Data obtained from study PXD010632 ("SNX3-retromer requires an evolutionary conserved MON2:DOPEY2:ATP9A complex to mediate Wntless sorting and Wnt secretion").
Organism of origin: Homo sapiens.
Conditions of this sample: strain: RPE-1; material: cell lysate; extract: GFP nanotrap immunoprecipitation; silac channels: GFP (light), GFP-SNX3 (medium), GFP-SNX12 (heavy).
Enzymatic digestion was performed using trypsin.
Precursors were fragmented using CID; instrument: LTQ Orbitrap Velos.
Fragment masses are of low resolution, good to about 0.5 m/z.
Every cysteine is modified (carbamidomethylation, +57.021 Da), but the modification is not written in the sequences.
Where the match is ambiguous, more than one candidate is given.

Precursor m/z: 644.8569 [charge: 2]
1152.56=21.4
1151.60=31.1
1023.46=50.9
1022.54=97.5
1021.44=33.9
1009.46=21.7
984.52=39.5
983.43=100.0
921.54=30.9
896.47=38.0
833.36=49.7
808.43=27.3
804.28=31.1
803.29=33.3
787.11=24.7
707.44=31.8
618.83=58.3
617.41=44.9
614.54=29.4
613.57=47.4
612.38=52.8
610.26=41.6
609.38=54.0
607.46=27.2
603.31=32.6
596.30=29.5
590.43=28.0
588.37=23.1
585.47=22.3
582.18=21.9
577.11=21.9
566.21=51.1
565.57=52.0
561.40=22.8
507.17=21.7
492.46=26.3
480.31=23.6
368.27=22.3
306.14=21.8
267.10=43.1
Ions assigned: y4 at 507.17, y6 +SL at 707.44, y7 +T at 808.43, y8 +L at 921.54, y9 +T at 1022.54, y10 +E at 1151.60, b2 +HE at 267.10, b3 +T at 368.27, b5 +LT at 582.18, b8 +SLN at 896.47, b9 +L at 1009.46, y9 M+1 at 1023.46, y10 M+1 at 1152.56
Top hit: HETLTSLNLEK[Label:2H(4)] (0.99)
Modified residues: a SILAC label on K11
Chemical formula: C55H89[2H]4N15O20
Monoisotopic mass: 1287.6972 Da
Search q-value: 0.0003
Protein match: Protein FAM162A (FAM162A, Q96A26)
Protein's organism: Homo sapiens
Order not shown by the fragments: S6-L7, E10-K11